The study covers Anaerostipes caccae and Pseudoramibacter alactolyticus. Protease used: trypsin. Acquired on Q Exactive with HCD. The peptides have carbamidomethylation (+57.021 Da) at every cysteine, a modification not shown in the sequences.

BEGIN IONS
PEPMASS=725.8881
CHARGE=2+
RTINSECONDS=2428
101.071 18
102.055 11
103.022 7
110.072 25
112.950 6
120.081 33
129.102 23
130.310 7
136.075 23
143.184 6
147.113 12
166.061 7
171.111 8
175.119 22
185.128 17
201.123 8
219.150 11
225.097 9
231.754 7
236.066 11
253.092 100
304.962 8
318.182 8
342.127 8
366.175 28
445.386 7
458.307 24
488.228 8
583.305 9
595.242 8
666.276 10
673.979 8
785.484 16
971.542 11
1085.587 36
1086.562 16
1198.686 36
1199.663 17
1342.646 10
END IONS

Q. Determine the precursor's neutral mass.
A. Result 1449.762 Da; calc: (m/z − 1.00728) × 2.

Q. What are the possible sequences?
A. DHLNDAIVDGLIR [0.99]

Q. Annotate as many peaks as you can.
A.
175.119  y1
458.307  y4
785.484  y7
971.542  y9
1085.587  y10
1198.686  y11
253.092  b2
366.175  b3
595.242  b5
666.276  b6
488.228  b9-H2O^2
225.097  a2
171.111  int. GL
185.128  int. AI
110.072  H immonium

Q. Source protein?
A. Uncharacterized protein (HMP0721_1224, E6MGU1, Pseudoramibacter alactolyticus), residues 490 to 502.

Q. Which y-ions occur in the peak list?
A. y1, y4, y7, y9, y10 and y11.

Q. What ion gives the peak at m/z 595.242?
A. The peak at m/z 595.242 is the ion b5, which here means the first 5 residues (DHLND), charge 1+.